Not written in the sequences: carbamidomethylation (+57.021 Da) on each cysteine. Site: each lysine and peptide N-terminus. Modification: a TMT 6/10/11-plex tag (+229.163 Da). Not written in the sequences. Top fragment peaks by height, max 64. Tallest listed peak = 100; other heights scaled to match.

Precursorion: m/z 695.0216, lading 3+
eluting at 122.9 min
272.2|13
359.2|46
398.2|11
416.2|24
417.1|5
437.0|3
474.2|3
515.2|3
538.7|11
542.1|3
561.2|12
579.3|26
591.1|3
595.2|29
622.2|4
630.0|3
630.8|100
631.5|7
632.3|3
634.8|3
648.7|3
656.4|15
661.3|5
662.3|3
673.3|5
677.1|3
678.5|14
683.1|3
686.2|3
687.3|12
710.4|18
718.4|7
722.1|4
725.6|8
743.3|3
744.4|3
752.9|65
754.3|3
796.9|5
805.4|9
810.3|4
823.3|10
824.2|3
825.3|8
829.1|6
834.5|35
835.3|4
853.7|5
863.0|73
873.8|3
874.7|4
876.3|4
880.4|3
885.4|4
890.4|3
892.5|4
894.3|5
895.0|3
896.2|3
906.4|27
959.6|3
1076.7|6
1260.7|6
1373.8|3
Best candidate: SGPGQSFGELALMYGSPR
Probability correct: 99%
PTMs: only the fixed ones | Elemental formula: C89[13C]4H144N23[15N]O28S | Monoisotopic mass: 2082.0407 Da | Mass error: +1.1 ppm | Explained intensity: 79% | Observed mass: 2082.043 Da
Peaks accounted for: b11++ 630.8; b15++ 863.0; b13++ 752.9; y3 359.2; b14++ 834.5; b10++ 595.2; b16++ 906.4; y5 579.3; y4 416.2; y6 710.4; b5 656.4; b12-H2O++ 678.5; y2 272.2; b12++ 687.3; y4-H2O 398.2; b9++ 538.7; y7 823.3; y7-H2O 805.4; b14-H2O++ 825.3; b9 1076.7; b11 1260.7; y4 isotope 417.1; b12 1373.8; b7 890.4; b6 743.3; y7 isotope 824.2

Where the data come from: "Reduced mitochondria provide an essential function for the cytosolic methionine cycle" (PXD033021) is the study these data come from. Taxon: Paratrimastix pyriformis. Sample conditions: material: cells; tmt channels: differential centrifugation subcellular fractions (LOPIT). The digestion used trypsin. The spectra come from Orbitrap Fusion, and fragmentation was by CID. Fragment masses are of low resolution, good to about 0.5 m/z.